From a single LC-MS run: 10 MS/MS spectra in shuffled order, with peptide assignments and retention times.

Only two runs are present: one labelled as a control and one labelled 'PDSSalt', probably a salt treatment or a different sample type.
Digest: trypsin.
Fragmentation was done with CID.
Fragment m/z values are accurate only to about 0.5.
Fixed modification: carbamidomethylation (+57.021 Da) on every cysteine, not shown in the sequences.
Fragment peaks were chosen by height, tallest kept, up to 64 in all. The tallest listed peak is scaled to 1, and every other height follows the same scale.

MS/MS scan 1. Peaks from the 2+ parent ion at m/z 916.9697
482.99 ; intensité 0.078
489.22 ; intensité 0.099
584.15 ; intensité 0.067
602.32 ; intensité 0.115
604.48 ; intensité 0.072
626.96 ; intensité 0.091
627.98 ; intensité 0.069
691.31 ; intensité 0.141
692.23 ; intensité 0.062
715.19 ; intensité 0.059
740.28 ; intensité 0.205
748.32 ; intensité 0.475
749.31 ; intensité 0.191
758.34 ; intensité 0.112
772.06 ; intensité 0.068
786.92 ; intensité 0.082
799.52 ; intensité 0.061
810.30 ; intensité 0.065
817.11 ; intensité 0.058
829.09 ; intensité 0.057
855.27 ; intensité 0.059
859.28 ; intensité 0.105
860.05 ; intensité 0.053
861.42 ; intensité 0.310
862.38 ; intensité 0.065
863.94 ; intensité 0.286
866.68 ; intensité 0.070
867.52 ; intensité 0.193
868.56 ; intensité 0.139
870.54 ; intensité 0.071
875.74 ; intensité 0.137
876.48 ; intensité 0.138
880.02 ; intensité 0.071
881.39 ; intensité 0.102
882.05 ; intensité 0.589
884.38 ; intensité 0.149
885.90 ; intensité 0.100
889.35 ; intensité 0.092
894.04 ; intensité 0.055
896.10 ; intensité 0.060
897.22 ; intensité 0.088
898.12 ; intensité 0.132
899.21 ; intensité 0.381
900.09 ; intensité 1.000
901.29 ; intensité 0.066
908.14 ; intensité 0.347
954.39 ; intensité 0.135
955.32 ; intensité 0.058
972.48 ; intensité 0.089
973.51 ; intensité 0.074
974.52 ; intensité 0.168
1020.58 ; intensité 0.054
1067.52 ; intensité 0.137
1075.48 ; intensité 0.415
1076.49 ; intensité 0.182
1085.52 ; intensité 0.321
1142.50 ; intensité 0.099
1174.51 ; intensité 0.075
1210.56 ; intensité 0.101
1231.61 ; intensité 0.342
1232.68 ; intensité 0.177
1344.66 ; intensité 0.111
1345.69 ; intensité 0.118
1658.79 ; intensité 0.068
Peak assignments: {"y7": 691.31, "y8 +G": 748.32, "y9 +L": 861.42, "y10 +L": 974.52, "y11 +T": 1075.48, "y12 +V": 1174.51, "y13 +G": 1231.61, "b7": 602.32, "b9 +GV": 758.34, "b10 +T": 859.28, "b11 +L": 972.48, "b12 +L": 1085.52, "b13 +G": 1142.50, "b19": 1658.79, "b7-18": 584.15, "b9-18": 740.28, "b11-18": 954.39, "b12-18": 1067.52, "y5 or b6": 489.22, "b15 or y14": 1344.66, "p-18^2": 908.14, "y7 isotope": 692.23, "y8 isotope": 749.31, "y9 isotope": 862.38, "b11-18 isotope": 955.32, "y11 isotope": 1076.49, "y13 isotope": 1232.68}
Top hit: GGTDSAIGVTLLGSDGTGVR (prob. 0.99)
RT (min): 60.7

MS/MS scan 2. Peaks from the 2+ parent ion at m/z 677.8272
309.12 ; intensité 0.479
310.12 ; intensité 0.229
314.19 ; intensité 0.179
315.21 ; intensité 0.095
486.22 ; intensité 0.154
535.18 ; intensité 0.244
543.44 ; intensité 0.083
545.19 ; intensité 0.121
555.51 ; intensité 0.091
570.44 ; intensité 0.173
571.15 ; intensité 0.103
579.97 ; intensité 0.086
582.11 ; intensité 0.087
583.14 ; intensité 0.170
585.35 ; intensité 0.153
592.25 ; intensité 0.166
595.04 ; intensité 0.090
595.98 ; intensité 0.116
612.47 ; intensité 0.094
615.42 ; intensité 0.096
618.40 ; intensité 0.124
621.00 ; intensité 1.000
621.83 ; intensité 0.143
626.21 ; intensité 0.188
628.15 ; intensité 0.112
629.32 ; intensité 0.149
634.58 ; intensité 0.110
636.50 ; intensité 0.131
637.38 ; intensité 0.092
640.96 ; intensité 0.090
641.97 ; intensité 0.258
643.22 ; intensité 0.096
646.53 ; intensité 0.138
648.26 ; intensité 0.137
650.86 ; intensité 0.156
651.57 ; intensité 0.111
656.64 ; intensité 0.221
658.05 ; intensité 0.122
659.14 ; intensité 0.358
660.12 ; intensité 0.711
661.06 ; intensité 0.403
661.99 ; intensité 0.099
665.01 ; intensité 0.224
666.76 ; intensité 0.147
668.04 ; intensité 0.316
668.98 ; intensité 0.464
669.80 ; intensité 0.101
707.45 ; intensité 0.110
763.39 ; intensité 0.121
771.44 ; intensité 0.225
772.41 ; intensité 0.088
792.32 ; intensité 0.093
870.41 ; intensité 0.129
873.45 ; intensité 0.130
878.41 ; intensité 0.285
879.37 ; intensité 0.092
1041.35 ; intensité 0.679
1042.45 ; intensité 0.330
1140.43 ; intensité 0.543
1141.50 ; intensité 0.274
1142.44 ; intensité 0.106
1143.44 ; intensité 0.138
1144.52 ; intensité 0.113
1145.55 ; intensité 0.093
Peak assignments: {"y5": 535.18, "y6 +I": 648.26, "y7 +D": 763.39, "y8 +D": 878.41, "y9 +Y": 1041.35, "y10 +V": 1140.43, "b3 +TLV": 314.19, "b5 +YD": 592.25, "p-18^2": 668.98, "y8 isotope": 879.37, "y9 isotope": 1042.45, "y10 isotope": 1141.50}
Top hit: TLVYDDISDGTR (prob. 0.99)
RT (min): 45.7

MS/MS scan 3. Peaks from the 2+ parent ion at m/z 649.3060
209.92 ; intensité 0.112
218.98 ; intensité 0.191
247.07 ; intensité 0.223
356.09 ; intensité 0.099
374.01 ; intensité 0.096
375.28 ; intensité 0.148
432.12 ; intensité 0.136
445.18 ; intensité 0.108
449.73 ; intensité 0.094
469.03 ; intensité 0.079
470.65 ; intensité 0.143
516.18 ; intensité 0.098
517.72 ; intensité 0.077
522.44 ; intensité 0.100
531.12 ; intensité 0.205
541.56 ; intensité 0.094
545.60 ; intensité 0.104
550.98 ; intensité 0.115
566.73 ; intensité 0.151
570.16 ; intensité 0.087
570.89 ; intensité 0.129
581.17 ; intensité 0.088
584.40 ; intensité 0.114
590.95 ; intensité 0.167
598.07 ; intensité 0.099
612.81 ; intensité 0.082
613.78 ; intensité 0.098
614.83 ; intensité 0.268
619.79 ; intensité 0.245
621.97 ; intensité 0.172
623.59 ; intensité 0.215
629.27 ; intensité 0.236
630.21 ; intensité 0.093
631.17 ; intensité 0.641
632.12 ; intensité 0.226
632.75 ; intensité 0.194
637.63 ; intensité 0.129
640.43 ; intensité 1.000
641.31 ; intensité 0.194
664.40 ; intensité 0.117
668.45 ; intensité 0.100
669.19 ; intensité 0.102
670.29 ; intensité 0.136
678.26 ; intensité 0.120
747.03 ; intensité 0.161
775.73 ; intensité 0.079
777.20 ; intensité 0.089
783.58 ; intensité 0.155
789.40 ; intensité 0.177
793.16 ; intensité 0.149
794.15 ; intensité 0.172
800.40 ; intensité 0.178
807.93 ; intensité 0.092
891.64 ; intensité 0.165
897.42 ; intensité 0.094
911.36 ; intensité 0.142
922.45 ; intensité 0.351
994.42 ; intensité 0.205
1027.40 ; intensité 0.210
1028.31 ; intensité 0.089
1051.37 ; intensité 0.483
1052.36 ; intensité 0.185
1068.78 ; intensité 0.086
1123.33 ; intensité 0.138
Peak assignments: {"y3 +QER": 432.12, "y4 +V": 531.12, "y5 +F": 678.26, "y6 +D": 793.16, "y7 +E": 922.45, "y8 +E": 1051.37, "b2 +VF": 247.07, "b8": 994.42, "b9 +E": 1123.33, "a2": 218.98, "p-18^2": 640.43, "y8 isotope": 1052.36}
Top hit: VFEEDFVQER (prob. 0.99)
RT (min): 48.5

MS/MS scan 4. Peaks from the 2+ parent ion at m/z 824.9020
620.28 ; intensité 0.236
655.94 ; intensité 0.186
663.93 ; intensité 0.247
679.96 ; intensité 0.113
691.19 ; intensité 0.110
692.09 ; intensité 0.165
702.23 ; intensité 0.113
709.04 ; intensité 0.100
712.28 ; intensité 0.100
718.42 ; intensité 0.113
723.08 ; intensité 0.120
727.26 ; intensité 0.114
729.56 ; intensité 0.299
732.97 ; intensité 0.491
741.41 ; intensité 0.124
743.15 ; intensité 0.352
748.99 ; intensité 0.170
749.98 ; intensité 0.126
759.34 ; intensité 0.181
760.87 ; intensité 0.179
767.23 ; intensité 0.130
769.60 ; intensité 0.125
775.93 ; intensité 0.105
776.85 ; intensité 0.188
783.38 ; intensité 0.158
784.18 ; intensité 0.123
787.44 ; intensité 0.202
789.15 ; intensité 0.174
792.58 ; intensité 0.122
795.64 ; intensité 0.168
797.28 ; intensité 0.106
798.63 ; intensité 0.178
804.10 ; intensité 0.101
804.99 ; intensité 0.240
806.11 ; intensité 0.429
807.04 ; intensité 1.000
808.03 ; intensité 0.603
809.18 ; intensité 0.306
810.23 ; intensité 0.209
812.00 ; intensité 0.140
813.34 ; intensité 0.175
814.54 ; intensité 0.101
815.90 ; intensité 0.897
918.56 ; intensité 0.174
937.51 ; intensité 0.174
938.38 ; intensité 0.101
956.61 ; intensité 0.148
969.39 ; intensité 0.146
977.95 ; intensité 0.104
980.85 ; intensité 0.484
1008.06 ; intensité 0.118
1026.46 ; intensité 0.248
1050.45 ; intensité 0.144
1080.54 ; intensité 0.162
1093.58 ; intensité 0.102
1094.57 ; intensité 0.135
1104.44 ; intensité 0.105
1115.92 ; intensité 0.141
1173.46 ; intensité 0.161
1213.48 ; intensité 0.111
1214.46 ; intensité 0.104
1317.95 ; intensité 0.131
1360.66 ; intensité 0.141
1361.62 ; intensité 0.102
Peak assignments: {"y6": 620.28, "y9 +DSF": 969.39, "y10 +G": 1026.46, "y11 +F": 1173.46, "y14^2 +FGS": 732.97, "p-18^2": 815.90}
Top hit: LAFGSFGDSFSATSVR (prob. 0.99)
RT (min): 67.3

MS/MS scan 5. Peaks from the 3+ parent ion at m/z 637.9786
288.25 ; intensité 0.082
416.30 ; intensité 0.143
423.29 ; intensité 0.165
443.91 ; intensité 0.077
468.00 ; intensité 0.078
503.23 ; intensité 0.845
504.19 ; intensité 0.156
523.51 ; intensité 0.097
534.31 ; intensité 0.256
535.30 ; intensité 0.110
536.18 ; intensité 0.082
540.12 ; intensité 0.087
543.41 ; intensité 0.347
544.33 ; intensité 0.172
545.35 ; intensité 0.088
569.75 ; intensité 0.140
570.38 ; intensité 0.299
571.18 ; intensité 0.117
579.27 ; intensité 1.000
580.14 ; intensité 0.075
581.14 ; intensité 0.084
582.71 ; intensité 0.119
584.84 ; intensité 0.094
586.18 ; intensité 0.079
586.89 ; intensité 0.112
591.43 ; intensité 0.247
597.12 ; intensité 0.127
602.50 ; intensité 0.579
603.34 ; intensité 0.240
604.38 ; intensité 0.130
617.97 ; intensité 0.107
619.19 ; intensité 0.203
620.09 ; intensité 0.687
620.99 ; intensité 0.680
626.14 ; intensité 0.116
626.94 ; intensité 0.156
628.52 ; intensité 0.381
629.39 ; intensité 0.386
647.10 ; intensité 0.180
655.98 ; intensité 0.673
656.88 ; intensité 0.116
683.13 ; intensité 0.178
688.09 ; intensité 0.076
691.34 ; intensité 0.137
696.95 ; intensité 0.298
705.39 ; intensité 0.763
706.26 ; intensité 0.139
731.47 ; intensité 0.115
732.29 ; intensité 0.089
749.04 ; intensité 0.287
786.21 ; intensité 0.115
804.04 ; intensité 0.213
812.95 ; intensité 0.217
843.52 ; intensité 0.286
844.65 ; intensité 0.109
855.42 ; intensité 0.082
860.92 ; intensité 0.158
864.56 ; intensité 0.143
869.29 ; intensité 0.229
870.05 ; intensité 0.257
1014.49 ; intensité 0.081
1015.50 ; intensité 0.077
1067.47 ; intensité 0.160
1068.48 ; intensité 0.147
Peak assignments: {"y2 +IR": 288.25, "y3 +Q": 416.30, "y4 +S": 503.23, "y5 +V": 602.50, "y6 +E": 731.47, "y7^2 +N": 423.29, "y14^2": 864.56, "b5": 581.14, "b9": 1067.47, "b10^2 +N": 591.43, "b11^2 +E": 655.98, "b12^2 +V": 705.39, "b13^2 +S": 749.04, "b14^2 +Q": 812.95, "b15^2 +I": 869.29, "b14-18^2": 804.04, "b9^2 or y13^3": 534.31, "y4 isotope": 504.19, "y5 isotope": 603.34}
Top hit: AIQMHEDLENEVSQIR (prob. 0.99)
RT (min): 51.9

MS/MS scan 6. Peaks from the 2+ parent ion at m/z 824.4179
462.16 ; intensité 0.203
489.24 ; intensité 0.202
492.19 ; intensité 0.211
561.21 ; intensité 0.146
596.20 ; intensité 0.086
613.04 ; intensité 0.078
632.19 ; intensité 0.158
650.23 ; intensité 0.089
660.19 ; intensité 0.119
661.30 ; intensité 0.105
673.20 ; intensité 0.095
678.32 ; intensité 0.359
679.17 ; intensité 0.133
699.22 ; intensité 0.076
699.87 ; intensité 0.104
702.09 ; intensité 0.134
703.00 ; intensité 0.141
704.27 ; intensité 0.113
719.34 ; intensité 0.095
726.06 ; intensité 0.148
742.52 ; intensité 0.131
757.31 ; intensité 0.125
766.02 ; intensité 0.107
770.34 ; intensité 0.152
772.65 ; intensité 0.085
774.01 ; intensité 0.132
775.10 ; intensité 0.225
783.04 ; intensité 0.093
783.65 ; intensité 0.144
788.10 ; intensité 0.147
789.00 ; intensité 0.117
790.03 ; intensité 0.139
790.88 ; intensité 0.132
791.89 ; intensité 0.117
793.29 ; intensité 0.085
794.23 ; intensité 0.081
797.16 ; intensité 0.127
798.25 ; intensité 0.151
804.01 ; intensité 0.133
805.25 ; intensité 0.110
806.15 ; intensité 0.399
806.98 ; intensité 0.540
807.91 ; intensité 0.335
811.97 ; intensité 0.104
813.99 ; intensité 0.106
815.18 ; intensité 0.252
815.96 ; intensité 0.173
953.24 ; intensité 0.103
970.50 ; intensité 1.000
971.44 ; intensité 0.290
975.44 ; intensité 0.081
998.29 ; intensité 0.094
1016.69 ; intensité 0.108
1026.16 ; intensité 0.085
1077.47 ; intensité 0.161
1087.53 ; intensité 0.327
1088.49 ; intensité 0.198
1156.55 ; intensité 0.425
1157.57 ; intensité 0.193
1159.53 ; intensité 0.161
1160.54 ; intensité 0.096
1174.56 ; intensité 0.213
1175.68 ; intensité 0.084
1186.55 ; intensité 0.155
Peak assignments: {"y4": 489.24, "y6 +LA": 673.20, "y9 +PVT": 970.50, "y10 +W": 1156.55, "y12^2 +QI": 699.22, "b4": 492.19, "b5 +W": 678.32, "b8 +PVT": 975.44, "b10 +LA": 1159.53, "b5-18": 660.19, "b6-18 or y7-17": 757.31, "b5 isotope": 679.17, "y9 isotope": 971.44, "y10 isotope": 1157.57, "b10 isotope": 1160.54}
Top hit: SYQIWPVTLAGPCR (prob. 0.99)
RT (min): 69.0

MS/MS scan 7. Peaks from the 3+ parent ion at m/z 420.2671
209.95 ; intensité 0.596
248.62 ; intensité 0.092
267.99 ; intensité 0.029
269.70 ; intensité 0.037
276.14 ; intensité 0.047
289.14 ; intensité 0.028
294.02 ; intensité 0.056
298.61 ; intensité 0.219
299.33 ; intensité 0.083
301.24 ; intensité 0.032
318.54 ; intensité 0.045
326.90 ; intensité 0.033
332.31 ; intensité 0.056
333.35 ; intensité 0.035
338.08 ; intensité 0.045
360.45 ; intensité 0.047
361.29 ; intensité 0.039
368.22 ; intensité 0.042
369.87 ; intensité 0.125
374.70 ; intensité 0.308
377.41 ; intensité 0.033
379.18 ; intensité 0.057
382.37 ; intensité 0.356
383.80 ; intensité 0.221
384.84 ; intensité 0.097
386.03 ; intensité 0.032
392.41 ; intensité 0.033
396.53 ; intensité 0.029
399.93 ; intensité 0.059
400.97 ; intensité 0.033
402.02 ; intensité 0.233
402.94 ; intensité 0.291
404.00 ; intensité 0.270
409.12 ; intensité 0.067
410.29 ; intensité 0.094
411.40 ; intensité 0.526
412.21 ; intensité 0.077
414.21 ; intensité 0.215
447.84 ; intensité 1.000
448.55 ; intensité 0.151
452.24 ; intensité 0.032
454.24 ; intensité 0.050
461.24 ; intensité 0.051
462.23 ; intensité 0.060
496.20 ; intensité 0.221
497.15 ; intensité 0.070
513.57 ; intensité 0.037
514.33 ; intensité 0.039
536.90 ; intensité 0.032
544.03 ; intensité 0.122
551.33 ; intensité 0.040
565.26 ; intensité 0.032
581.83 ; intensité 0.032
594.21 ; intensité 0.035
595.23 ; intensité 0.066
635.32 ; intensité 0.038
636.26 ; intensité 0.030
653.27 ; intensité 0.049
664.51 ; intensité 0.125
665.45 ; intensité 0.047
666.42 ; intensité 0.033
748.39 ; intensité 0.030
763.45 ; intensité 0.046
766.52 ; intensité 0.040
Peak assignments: {"y2 +YR": 338.08, "y3 +A": 409.12, "y4 +S": 496.20, "y4^2": 248.62, "y5 +V": 595.23, "y5^2": 298.61, "b4": 454.24, "b5 +P": 551.33, "b6 +L": 664.51, "b7 +V": 763.45, "b7^2": 382.37, "p-18^3": 414.21, "y4 isotope": 497.15, "b6 isotope": 665.45}
Top hit: KLLVPLVSAYR (prob. 0.99)
RT (min): 50.4

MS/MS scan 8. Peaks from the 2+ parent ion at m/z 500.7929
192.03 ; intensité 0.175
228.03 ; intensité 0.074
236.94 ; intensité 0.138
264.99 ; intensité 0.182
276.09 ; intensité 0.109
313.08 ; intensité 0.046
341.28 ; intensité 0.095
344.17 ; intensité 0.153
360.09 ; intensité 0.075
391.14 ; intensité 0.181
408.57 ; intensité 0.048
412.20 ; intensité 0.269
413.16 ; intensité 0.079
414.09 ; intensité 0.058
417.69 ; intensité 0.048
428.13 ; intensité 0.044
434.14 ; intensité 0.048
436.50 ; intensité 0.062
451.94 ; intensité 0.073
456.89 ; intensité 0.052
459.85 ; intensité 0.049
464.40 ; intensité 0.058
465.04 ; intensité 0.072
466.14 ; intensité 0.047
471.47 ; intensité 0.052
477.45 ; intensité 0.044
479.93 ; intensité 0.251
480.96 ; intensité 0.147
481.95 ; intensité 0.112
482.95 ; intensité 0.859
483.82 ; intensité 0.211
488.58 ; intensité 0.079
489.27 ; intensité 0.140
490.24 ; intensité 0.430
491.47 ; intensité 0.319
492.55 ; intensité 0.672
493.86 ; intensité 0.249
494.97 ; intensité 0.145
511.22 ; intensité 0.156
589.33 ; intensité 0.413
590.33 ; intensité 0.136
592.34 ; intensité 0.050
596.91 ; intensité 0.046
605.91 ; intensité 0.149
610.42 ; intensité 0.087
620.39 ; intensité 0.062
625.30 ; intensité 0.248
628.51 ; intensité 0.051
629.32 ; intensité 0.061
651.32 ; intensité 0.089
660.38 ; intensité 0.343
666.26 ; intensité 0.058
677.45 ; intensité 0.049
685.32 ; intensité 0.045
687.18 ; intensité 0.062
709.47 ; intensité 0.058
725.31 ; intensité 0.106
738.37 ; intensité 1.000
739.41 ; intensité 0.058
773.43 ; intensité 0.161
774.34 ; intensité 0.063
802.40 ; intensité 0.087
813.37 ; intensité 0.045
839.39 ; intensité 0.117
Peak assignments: {"y2 +TR": 276.09, "y3 +D": 391.14, "y4 +V": 490.24, "y5 +V": 589.33, "y6 +A": 660.38, "y7 +L": 773.43, "b3 +AGV": 228.03, "b4 +L": 341.28, "b5 +A": 412.20, "b6 +V": 511.22, "b7 +V": 610.42, "b8 +D": 725.31, "b7-18": 592.34, "b5 isotope": 413.16, "y5 isotope": 590.33, "y7 isotope": 774.34}
Top hit: AGVLAVVDTR (prob. 0.99)
RT (min): 42.7

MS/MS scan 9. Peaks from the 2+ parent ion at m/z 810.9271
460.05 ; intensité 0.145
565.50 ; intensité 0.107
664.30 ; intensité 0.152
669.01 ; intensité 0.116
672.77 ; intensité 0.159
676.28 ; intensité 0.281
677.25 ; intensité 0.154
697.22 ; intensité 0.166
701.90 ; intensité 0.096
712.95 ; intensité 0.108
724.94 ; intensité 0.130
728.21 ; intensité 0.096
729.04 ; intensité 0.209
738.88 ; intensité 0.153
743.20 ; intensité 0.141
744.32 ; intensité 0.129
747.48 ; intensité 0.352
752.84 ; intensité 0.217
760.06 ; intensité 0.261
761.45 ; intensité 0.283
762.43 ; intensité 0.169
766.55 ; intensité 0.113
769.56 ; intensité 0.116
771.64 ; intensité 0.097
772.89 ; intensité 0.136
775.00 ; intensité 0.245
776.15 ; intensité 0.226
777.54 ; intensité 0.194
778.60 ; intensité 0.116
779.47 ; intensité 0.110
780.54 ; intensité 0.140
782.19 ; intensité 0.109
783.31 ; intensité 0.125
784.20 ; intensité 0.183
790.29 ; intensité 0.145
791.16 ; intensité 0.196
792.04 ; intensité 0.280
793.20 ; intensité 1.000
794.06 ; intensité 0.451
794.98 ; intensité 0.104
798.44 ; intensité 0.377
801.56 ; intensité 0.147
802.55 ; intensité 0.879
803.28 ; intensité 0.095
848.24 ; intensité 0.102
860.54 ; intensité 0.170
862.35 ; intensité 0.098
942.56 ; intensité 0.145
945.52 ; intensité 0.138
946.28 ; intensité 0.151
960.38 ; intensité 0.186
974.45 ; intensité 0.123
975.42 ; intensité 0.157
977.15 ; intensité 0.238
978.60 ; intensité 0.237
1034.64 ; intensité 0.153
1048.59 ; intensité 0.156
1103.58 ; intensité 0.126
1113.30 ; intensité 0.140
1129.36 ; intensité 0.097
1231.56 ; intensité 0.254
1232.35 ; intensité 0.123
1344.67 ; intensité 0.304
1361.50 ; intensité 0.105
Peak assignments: {"y6": 676.28, "y7 +A": 747.48, "y8 +L": 860.54, "y9 +N": 974.45, "y11 +EQ": 1231.56, "y12 +I": 1344.67, "b6": 761.45, "b8 +LA": 945.52, "b12": 1361.50, "y6 isotope": 677.25, "b6 isotope": 762.43}
Top hit: YIIEQNLASEAELK (prob. 0.99)
RT (min): 57.5

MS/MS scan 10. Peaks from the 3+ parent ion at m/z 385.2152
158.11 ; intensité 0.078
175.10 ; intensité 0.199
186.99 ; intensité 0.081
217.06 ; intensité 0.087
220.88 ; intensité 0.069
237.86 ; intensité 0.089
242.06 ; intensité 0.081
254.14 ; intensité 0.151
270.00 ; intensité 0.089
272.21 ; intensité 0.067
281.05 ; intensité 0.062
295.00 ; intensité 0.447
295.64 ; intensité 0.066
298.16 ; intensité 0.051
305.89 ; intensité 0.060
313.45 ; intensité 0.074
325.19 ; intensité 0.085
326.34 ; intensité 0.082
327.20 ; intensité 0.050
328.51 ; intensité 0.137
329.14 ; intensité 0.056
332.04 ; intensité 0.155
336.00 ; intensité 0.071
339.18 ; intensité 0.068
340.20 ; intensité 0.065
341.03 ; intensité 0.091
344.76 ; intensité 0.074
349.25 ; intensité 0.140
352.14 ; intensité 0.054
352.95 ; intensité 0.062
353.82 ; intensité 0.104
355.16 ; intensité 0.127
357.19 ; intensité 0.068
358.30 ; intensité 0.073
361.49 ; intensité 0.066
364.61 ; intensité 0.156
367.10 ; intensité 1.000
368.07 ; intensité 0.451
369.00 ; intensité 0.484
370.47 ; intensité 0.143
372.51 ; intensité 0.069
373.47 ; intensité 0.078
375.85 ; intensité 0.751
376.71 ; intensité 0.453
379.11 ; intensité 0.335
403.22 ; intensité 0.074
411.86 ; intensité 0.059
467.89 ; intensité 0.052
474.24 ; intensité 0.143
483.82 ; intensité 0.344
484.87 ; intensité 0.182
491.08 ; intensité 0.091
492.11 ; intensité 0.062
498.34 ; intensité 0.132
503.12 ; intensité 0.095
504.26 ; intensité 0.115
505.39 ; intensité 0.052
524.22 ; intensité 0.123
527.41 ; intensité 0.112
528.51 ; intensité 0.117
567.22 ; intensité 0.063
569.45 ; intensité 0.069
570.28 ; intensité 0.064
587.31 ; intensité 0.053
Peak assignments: {"y4": 403.22, "y5 +A": 474.24, "y5^2": 237.86, "y6 +L": 587.31, "y10^2": 498.34, "b6": 567.22, "b7^2 +L": 341.03, "b11^2": 504.26, "b3-18": 242.06, "y3 or b7-18^2": 332.04}
Top hit: SATHAVLAAANK (prob. 0.99)
RT (min): 19.3